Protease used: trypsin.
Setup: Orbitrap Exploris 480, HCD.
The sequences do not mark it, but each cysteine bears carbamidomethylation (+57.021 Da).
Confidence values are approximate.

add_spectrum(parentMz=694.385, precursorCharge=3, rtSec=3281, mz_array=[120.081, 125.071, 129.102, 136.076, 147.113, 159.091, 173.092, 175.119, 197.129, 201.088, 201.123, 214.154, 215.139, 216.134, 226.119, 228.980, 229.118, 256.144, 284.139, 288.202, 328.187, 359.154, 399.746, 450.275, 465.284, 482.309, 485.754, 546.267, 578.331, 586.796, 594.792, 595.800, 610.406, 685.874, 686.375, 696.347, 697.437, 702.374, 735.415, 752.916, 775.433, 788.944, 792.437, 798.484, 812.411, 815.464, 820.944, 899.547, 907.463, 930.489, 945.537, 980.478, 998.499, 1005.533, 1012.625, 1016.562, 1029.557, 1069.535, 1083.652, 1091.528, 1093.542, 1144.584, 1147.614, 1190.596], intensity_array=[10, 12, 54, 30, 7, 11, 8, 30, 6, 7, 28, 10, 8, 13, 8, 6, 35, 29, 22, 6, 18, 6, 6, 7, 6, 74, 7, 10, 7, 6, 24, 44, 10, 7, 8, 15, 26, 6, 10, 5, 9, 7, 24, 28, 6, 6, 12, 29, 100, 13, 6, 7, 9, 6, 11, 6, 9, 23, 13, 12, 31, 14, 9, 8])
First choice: DLVLHSM[Oxidation]SVALTTSKPPLR
Probability correct: 0.99
Elemental formula: C91H157N25O28S; Calculated monoisotopic mass: 2080.1351 Da; Matched intensity: 35%; Backbone bonds with an ion: 13 of 18; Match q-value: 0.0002; Measured neutral mass: 2080.133 Da; Order taken from the database: D1-L2, S6-V9
Identified fragments: y1+ = 175.119, a2+ = 201.123, b2+ = 229.118, y2+ = 288.202, b3+ = 328.187, y7++ = 399.746, y8++ = 450.275, y4-NH3+ = 465.284, y4+ = 482.309, b5+ = 578.331, y5+ = 610.406, y6+ = 697.437, y15-CH4SO++ = 788.944, y7+ = 798.484, y15++ = 820.944, b9-H2O+ = 980.478, b9+ = 998.499, b10-CH4SO+ = 1005.533, y9+ = 1012.625, b10+ = 1069.535, y10+ = 1083.652